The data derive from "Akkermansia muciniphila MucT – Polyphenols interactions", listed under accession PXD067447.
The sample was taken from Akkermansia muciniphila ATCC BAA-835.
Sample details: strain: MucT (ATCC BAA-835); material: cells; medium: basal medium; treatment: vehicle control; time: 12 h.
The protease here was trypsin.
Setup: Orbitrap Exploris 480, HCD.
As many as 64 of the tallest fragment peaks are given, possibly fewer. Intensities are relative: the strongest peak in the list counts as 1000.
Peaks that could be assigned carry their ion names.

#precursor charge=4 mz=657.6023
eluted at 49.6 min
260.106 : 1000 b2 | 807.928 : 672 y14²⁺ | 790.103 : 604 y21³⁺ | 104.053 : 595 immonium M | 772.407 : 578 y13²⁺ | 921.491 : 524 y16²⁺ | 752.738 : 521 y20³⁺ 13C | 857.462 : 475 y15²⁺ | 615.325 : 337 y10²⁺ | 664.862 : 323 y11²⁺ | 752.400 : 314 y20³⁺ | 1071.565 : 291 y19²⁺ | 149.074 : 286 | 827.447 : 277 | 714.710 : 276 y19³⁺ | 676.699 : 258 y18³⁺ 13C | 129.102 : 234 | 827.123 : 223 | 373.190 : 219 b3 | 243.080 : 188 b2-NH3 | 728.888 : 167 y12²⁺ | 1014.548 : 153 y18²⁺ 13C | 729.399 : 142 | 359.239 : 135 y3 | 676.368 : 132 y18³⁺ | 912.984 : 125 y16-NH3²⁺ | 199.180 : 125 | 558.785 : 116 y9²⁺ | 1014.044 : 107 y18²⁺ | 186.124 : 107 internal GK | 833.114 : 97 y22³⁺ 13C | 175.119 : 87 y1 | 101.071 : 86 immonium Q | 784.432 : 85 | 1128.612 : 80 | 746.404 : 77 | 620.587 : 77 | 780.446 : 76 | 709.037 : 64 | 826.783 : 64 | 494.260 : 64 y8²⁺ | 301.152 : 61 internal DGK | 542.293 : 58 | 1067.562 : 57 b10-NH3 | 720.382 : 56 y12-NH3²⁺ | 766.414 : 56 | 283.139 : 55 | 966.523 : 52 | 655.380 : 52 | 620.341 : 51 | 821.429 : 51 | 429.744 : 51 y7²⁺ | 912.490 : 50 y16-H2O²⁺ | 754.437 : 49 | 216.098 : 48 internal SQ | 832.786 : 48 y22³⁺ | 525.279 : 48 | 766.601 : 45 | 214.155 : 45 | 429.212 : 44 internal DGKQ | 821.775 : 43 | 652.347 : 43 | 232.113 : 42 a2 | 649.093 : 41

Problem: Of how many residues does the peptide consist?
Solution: Number of residues: 23.

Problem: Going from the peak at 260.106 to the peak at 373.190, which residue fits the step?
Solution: The difference is 113.084, which corresponds to leucine or isoleucine (L/I), residue mass 113.084.

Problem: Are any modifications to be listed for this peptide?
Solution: No, nothing to report.

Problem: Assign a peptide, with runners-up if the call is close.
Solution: MQIIDGKQVASQVLEEVERDIAR (confidence 99%)

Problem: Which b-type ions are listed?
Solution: b2 and b3.

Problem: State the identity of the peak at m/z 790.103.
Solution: Ion y21³⁺ is the peak at m/z 790.103: the last 21 residues (IIDGKQVASQVLEEVERDIAR), charge 3+.

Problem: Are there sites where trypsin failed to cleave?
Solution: 2, located after K7 and R19.